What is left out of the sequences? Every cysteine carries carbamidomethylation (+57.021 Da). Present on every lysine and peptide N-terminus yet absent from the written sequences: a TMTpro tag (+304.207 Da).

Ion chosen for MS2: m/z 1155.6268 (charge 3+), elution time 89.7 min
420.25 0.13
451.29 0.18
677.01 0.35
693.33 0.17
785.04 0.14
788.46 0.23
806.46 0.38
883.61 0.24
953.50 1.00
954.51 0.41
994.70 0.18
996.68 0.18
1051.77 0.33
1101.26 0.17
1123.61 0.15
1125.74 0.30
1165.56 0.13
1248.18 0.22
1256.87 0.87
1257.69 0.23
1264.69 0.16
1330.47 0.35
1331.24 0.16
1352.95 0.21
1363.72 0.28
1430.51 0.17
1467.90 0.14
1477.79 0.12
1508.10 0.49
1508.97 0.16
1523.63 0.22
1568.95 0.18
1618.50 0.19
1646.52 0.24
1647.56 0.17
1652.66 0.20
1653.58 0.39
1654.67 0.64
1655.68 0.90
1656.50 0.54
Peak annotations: 420.25 [b1], 451.29 [y1], 677.01 [y6++], 693.33 [b4], 785.04 [y8++], 788.46 [b5-H2O], 806.46 [b5], 883.61 [y2], 953.50 [b6], 954.51 [b6 iso1], 994.70 [y11++], 996.68 [y3], 1051.77 [y12++], 1101.26 [y13++], 1125.74 [y4], 1165.56 [b8], 1256.87 [y16++], 1264.69 [b9], 1330.47 [y17++], 1352.95 [y6], 1363.72 [b10], 1430.51 [y19++], 1467.90 [y7], 1477.79 [b11], 1508.10 [b21++], 1523.63 [y21++], 1568.95 [y8]
Proposed sequence: DVSSLFPDVVNCMQTDNLELKK (high)
Molecular formula: C133[13C]21H253N31[15N]6O47S2
Monoisotopic mass: 3463.8513 Da
Error: +2.1 ppm
Bond coverage: 16 of 21
Organism: Homo sapiens
Residues the ladder does not order: V2-S3, P7-D8, C12-Q14, N17-L18

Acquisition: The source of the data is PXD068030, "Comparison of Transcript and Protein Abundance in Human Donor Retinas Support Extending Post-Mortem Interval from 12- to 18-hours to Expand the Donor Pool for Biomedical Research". Organism of origin: Homo sapiens. Recorded for this sample: material: retina (macular punch inferior to fovea); mixed in multiplex: post-mortem interval 12 h and 18 h, 7 donors; fraction: high pH fraction 32% acetonitrile. Protease: trypsin. How were the spectra acquired? On Orbitrap Eclipse, using CID. Fragment masses are of low resolution, good to about 0.5 m/z.